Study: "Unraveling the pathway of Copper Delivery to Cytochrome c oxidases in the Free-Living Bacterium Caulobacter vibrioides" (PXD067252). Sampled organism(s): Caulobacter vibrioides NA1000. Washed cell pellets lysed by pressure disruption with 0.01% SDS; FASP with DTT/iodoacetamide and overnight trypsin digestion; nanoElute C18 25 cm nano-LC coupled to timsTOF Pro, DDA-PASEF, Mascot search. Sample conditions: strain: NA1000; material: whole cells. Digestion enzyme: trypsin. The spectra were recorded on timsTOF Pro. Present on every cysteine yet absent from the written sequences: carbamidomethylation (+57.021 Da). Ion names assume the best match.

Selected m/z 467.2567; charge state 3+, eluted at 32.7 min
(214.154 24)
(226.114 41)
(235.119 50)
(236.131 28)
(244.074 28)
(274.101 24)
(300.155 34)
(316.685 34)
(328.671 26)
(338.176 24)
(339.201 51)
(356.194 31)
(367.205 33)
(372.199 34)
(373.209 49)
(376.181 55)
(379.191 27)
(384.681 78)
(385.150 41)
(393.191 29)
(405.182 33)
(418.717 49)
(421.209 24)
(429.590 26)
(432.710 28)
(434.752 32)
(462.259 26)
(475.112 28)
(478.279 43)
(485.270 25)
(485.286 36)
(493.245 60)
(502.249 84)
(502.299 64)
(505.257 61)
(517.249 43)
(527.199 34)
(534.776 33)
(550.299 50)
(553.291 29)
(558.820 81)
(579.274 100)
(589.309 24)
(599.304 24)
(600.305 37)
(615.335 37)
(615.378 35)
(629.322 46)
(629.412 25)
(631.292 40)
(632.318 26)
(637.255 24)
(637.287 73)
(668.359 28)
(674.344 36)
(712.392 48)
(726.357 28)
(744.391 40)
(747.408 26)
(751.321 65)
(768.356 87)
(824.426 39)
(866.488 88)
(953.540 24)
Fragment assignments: y4 (502.299), y5 (615.378), y7 (866.488), y9 2+ (558.820), b6 2+ (393.191), y4-NH3 (485.270), y9-NH3 2+ (550.299), b5-NH3 (631.292), b6-NH3 (768.356), b6-NH3 2+ (384.681), b8-NH3 2+ (505.257), int QLN (356.194), int LNHI (478.279), int PHLNH (599.304), int PHLNHI (712.392)
Call: WPHLNHIQLNK, fairly high
Theoretical neutral mass: 1398.7521 Da; Precursor error: -2.7 ppm; Explained intensity: 30%; Bond coverage: 4 of 10; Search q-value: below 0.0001; Measured neutral mass: 1398.748 Da; Order not shown by the fragments: W1-P2, H3-L4, N5-H6, Q8-K11